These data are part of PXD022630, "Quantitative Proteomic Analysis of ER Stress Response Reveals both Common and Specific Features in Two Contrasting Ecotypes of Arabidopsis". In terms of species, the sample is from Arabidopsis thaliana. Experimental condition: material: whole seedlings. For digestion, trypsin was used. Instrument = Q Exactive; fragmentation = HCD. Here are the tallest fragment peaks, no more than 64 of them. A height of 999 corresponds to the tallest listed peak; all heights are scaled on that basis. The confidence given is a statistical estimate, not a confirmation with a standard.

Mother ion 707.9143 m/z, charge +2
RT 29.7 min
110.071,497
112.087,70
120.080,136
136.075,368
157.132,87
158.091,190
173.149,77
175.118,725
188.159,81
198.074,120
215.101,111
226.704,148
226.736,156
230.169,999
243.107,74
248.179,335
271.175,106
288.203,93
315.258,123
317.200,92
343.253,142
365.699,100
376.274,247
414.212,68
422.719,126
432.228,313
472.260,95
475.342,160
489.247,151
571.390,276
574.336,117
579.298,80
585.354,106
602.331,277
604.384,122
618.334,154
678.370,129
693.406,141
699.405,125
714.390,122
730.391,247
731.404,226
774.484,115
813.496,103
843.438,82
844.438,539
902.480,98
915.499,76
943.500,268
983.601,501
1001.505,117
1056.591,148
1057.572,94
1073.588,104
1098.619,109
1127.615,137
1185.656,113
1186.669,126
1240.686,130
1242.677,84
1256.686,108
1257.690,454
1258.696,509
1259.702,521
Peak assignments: imm R-NH3 112.09 | y1-NH3 158.09 | y1 175.12 | tag ion 230.17 | y2-NH3 271.18 | y2 288.20 | b1 317.20 | b2-H2O 414.21 | b2 432.23 | b3 489.25 | y5 571.39 | a4 574.34 | b4 602.33 | precursor-NH3++ 699.41 | b5 730.39 | b5 isotope 731.40 | y7 813.50 | b6 844.44 | a7 915.50 | b7 943.50 | y9 983.60 | b8 1056.59 | y10 1098.62 | b9 1127.62 | b10 1240.69
Candidate: [+229.1629]-SN[+0.9840]GIQNVLALR
Confidence: 99%
Chemical formula: C58[13C]4H108N17[15N]O19; Monoisotopic mass: 1413.8143 Da; Precursor error: -0.2 ppm; Backbone bonds with an ion: 10 of 10; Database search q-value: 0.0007; Neutral mass: 1413.814 Da; Order not fixed by the main ion series: none